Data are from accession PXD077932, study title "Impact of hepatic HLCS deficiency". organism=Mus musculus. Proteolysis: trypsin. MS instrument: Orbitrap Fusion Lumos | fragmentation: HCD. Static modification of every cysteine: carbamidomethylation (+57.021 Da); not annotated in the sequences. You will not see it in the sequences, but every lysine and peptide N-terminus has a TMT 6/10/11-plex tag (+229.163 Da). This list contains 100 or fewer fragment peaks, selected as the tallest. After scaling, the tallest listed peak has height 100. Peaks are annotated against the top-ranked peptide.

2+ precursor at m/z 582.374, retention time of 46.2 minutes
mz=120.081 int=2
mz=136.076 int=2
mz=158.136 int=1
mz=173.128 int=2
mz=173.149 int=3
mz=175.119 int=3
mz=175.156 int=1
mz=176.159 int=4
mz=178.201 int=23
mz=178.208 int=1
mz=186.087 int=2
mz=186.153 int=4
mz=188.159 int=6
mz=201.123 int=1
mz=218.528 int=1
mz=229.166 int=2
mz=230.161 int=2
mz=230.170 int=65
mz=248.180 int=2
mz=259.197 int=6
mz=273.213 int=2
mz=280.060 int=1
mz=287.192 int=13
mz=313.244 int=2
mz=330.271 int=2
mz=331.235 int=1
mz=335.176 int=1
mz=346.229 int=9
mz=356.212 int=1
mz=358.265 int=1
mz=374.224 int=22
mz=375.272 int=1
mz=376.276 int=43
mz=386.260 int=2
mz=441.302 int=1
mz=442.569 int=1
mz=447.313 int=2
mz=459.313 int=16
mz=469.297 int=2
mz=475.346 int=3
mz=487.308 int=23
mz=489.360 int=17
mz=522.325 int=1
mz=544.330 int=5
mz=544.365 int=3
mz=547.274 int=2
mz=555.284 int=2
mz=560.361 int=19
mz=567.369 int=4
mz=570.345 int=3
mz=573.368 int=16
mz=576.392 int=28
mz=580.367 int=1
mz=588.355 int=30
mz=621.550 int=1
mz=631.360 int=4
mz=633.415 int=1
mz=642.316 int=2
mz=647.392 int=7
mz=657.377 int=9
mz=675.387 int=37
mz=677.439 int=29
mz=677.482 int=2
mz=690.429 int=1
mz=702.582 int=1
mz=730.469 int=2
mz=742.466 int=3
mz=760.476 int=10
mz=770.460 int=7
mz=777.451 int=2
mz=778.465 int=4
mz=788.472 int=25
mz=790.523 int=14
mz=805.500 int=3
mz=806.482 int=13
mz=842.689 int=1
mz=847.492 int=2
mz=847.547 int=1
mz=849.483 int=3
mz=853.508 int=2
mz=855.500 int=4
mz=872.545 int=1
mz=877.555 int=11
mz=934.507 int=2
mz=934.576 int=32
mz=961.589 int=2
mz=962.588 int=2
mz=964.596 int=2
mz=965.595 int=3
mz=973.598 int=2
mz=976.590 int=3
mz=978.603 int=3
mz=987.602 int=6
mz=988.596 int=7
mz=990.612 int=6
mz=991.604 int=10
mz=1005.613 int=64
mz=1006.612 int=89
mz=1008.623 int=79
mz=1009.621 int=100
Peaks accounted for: y1 +K = 376.276, y2 +L = 489.360, y3 +S = 576.392, y4 +T = 677.439, y5 +L = 790.523, y6 +S = 877.555, b1 +G = 287.192, b2 +S = 374.224, b3 +L = 487.308, b4 +T = 588.355, b5 +S = 675.387, b6 +L = 788.472, y1-H2O = 358.265, b2-H2O = 356.212, b3-H2O = 469.297, b4-H2O = 570.345, b5-H2O = 657.377, b6-H2O = 770.460, a1 = 259.197, a2 = 346.229, a3 = 459.313, a4 = 560.361, a5 = 647.392, a6 = 760.476, precursor-H2O++ = 573.368, whole tag = 230.170
Candidate sequences:
1. GSLTSLK [0.99]
Calculated mass: 1162.7327 Da
Share of listed intensity explained: 45%
Cleavages seen: 6 of 6
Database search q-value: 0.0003
Neutral mass: 1162.733 Da
Order not shown by the fragments: none